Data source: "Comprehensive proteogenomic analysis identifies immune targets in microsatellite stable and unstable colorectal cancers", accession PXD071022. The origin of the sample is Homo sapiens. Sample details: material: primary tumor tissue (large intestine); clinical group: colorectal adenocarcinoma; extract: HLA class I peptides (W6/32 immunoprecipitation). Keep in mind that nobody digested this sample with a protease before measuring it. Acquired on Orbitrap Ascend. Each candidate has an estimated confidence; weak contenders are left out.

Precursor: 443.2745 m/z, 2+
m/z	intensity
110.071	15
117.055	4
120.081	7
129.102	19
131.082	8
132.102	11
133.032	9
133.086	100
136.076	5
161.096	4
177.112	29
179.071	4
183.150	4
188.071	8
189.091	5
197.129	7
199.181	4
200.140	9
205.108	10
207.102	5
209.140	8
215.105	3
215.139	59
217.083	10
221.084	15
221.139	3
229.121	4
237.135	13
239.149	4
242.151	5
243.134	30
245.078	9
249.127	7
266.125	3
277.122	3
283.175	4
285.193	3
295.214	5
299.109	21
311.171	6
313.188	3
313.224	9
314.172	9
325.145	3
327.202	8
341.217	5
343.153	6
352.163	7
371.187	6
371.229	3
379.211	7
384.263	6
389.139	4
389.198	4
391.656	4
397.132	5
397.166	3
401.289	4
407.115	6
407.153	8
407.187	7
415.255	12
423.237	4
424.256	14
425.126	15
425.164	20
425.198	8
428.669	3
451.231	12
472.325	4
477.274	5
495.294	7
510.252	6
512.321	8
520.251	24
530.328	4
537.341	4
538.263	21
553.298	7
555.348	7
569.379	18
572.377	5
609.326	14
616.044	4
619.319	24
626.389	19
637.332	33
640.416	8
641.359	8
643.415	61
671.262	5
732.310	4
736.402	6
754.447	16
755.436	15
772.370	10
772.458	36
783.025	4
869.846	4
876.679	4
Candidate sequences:
1. LEAKIAQL, 0.95
2. LEIRELL, 0.05
The evidence is split between these peptides.
Mods: none
Elemental formula: C40H72N10O12
Precursor error: +1.5 ppm
Matched intensity: 29%
Cleavages seen: 6 of 7
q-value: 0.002
Interpreted peaks (best match): y1 132.102, a2 215.139, y2-H2O 242.151, b2 243.134, y3-H2O 313.188, internal-AKI 313.224, b3 314.172, internal-AKIA 384.263, b4-H2O 424.256, b5-H2O 537.341, b5 555.348, y5 572.377, b6 626.389, y6 643.415, b7 754.447, y7-NH3 755.436, y7 772.458